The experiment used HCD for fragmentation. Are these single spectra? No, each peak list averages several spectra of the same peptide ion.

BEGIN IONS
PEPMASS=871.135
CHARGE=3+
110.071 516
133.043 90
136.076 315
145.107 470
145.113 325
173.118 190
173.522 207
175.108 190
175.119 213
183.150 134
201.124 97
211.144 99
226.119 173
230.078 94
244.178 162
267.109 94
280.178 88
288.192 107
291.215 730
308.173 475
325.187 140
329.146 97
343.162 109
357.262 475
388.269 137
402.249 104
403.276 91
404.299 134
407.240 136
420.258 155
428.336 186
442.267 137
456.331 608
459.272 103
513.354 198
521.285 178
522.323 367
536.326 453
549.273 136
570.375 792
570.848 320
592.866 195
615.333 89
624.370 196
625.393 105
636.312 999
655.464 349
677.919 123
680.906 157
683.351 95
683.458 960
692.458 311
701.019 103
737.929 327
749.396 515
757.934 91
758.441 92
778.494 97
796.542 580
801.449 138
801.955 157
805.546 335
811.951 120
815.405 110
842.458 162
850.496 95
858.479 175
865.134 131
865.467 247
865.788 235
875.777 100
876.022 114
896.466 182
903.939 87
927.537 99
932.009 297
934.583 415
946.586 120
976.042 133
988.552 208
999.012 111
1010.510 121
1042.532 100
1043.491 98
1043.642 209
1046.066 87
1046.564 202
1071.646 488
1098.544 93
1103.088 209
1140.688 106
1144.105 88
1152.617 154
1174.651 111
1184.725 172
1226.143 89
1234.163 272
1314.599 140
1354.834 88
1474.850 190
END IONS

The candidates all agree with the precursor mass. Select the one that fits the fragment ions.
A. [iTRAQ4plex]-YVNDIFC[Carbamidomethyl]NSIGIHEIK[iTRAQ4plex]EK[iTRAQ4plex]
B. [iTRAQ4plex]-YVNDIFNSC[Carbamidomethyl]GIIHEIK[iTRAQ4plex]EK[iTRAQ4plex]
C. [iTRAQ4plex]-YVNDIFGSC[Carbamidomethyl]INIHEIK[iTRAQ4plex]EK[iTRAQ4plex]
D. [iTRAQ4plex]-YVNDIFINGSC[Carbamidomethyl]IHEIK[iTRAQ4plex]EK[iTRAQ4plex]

Which one? B, [iTRAQ4plex]-YVNDIFNSC[Carbamidomethyl]GIIHEIK[iTRAQ4plex]EK[iTRAQ4plex]. For the b and y ions, the match counts are 25 for A, 29 for B, 23 for C and 24 for D.

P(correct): 99%
Assignments:
636.312 → b4
291.215 → y1
110.071 → immonium H
749.396 → b5
1071.646 → y6
308.173 → b1
145.107 → cleaved tag
536.326 → y6^2
934.583 → y5
805.546 → y4
136.076 → immonium Y
692.458 → y3
932.009 → y13^2
865.467 → prec-NH3^3
865.788 → prec-NH3^3 M+1
1103.088 → y16^2
988.552 → y14^2
1046.564 → y15^2 M+1
592.866 → y7^2
896.466 → b6
521.285 → b3
858.479 → y12^2
1184.725 → y7
801.955 → y11^2 M+1
420.258 → y2
1152.617 → y17^2
1314.599 → b10
801.449 → y11^2
407.240 → b2
865.134 → prec-H2O^3
677.919 → y9^2
1010.510 → b7
343.162 → int. NDI
402.249 → y2-H2O
329.146 → int. VND
230.078 → int. ND
267.109 → int. HE
758.441 → y10^2 M+1
757.934 → y10^2
403.276 → y4^2
133.043 → immonium C(cam)
1144.105 → y17-NH3^2
280.178 → a1
1354.834 → y9
903.939 → b14^2
1046.066 → y15^2